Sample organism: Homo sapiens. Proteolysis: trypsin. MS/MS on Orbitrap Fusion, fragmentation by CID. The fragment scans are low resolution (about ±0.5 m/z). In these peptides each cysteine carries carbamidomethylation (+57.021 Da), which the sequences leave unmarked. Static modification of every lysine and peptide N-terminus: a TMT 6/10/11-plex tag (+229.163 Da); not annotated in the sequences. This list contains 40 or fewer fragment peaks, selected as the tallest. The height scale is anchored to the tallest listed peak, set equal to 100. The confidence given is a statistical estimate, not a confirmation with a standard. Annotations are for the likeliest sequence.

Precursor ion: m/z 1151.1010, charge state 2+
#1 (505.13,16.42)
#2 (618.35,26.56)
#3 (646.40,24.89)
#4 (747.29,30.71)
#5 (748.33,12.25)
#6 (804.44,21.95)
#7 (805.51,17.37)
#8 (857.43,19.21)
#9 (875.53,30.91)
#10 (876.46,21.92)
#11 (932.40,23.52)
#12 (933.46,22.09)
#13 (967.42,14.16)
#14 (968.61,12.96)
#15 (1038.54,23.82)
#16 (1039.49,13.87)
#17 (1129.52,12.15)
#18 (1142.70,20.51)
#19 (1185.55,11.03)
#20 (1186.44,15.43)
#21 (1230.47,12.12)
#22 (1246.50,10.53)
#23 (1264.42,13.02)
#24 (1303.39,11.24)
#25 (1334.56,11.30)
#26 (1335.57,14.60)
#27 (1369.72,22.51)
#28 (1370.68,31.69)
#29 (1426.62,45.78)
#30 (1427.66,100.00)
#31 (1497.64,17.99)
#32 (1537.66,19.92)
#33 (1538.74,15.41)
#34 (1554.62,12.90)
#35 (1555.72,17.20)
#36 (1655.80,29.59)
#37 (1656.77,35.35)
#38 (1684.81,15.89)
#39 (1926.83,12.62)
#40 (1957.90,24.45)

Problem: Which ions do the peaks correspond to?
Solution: 618.35 is y3, 804.44 is y5, 967.42 is y6, 1038.54 is y7, 1185.55 is y8, 1369.72 is y10, 1426.62 is y11, 1655.80 is y13, 646.40 is b4, 875.53 is b6, 932.40 is b7, 1334.56 is b11, 1497.64 is b12, 857.43 is b6-H2O, 1246.50 is b10-NH3, 505.13 is y2 or a3, 747.29 is b5 or y4, 1537.66 is b13-NH3 or y12-NH3, 1554.62 is b13 or y12, 876.46 is b6 iso1, 1039.49 is y7 iso1, 1656.77 is y13 iso1

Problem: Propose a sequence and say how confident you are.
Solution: DTSITQGPSFAYGELEK
Estimated confidence: confident, 99%
Competing matches: none in contention

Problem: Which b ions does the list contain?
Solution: b4, b6, b7, b11 and b12.

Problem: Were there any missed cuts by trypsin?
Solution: It has none.

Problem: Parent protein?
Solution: Isoform 2 of Myosin-11 (MYH11, P35749-2), residues 207 to 223; number of other genes with the same peptide: 1.

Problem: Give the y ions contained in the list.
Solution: y3, y5, y6, y7, y8, y10, y11 and y13.